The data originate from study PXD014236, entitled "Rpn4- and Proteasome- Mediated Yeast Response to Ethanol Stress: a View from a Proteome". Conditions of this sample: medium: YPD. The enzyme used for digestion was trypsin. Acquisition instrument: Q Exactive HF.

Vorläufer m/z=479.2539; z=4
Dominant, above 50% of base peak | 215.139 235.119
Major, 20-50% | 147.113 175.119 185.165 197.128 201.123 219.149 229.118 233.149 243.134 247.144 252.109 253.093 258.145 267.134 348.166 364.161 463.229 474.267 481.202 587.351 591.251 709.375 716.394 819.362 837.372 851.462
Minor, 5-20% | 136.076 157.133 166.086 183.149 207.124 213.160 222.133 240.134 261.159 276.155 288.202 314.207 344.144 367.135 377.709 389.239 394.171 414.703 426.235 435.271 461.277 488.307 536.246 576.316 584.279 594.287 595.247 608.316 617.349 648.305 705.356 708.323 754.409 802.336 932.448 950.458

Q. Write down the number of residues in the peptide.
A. Its length is 16 residues.

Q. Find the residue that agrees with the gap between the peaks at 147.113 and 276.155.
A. That is a gap of 129.042, so it matches glutamate (E) (residue mass 129.043).

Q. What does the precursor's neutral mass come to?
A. 1912.986 Da, calculated as (m/z − 1.00728) × 4.

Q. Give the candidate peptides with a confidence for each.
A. LEINHDLDLPHEVIEK 98%

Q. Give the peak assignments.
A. 147.113 y1; 215.139 a2; 243.134 b2; 258.145 y2-H2O; 276.155 y2; 344.144 int. DLD; 364.161 int. PHE; 367.135 int. NHD; 377.709 y6^2; 389.239 y3; 426.235 y7^2; 463.229 int. DLPH; 474.267 y8-NH3^2; 481.202 int. HDLD; 488.307 y4; 576.316 int. PHEVI; 617.349 y5; 705.356 int. PHEVIE; 754.409 y6; 851.462 y7; 932.448 b8-H2O; 950.458 b8

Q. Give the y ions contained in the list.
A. y1, y2, y3, y4, y5, y6 and y7.

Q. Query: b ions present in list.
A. b2 and b8.